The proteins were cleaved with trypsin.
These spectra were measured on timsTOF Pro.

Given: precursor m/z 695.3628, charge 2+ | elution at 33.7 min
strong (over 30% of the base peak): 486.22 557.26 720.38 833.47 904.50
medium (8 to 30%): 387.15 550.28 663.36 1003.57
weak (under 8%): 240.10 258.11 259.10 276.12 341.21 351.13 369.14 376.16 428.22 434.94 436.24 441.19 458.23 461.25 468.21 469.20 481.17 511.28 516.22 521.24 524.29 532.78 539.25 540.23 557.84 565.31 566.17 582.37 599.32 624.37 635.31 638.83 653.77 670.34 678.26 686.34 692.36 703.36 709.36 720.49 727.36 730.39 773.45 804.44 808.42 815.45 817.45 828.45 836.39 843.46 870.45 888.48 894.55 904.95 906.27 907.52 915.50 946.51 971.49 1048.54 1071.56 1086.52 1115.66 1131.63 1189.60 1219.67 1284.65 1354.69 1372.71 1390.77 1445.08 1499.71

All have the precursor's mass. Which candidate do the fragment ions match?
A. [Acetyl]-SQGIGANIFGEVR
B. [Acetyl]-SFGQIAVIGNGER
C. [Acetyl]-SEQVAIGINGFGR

Which one? C, [Acetyl]-SEQVAIGINGFGR.

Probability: 99%
Explained peaks: 436.24 y4, 550.28 y5, 663.36 y6, 720.38 y7, 833.47 y8, 904.50 y9, 1003.57 y10, 1131.63 y11, 387.15 b3, 486.22 b4, 557.26 b5, 670.34 b6, 727.36 b7, 703.36 y7-NH3, 369.14 b3-H2O, 468.21 b4-H2O, 539.25 b5-H2O, 540.23 b5-NH3, 458.23 a4, 240.10 internal-EQ-H2O, 258.11 internal-EQ, 376.16 internal-NGFG